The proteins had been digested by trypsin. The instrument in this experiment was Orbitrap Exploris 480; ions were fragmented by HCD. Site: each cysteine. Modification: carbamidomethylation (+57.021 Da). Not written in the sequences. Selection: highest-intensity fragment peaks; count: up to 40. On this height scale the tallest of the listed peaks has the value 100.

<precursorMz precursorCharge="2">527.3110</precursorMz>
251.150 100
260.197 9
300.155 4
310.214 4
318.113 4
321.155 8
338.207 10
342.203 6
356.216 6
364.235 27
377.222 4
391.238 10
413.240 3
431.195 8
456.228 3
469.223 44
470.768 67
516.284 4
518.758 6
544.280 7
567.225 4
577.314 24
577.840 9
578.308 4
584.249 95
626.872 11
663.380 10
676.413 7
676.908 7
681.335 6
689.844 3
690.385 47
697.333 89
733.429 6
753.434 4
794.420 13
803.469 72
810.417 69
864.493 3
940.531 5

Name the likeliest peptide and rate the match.
LHILGEMLK
Confidence: near certain

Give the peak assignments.
b2 (251.15), y2 (260.20), int LGE (300.16), int GEM (318.11), b3 (364.24), y3 (391.24), int ILGE (413.24), int LGEM (431.20), y8(2+) (470.77), b6 (663.38), y6 (690.39), b7 (794.42), y7 (803.47), y8 (940.53)
Further peaks fit a co-eluting peptide: ELLLDMYR/2 at m/z 526.78, with b3 (356.22), y3 (469.22), y4 (584.25), y5 (697.33), y6 (810.42)